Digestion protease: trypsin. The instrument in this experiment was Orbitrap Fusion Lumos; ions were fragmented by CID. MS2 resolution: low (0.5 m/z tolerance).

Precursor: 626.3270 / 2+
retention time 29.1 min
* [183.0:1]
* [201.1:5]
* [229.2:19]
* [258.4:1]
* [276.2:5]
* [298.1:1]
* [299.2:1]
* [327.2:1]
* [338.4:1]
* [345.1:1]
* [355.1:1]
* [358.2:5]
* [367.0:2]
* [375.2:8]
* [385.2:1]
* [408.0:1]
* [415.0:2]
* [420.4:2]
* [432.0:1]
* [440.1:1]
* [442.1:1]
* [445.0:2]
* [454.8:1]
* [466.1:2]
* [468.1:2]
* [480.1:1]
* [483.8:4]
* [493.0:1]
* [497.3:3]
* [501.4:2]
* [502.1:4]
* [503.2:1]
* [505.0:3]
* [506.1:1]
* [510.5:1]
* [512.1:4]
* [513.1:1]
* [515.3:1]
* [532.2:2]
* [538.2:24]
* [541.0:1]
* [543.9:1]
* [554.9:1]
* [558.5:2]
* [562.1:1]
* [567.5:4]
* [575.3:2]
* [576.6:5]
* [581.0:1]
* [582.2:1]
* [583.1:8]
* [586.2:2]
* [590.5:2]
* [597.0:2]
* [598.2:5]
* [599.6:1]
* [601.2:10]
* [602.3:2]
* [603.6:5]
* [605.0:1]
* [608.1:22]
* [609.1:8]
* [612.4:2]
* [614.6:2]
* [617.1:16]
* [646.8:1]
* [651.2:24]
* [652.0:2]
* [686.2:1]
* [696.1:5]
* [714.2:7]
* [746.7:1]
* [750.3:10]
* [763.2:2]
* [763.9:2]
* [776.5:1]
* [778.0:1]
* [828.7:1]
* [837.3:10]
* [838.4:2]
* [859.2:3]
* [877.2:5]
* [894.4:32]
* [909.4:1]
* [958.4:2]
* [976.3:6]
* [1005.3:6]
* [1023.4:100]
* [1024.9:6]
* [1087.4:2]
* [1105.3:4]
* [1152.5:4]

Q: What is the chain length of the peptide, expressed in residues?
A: 11 residues long.

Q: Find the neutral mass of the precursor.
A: The value is 1250.639 Da, the product of (m/z − 1.00728) and 2.

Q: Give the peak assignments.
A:
375.2  y3 +VEK
538.2  y4 +Y
651.2  y5 +I
750.3  y6 +V
837.3  y7 +S
894.4  y8 +G
1023.4  y9 +E
512.1  y9++
1152.5  y10 +E
229.2  b2 +VE
502.1  b5 +EGS
601.2  b6 +V
714.2  b7 +I
976.3  b9 +YV
1105.3  b10 +E
583.1  b6-H2O
859.2  b8-H2O
201.1  a2
617.1  parent-H2O++
503.2  b5 isotope
602.3  b6 isotope
652.0  y5 isotope
838.4  y7 isotope

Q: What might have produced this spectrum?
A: VEEGSVIYVEK (confidence 99%)

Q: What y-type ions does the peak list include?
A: y3, y4, y5, y6, y7, y8, y9 and y10.

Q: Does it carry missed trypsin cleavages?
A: There are none.

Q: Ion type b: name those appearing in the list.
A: b2, b5, b6, b7, b9 and b10.

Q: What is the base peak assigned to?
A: The peak at m/z 1023.4 is y9: the last 9 residues (EGSVIYVEK), charge 1+.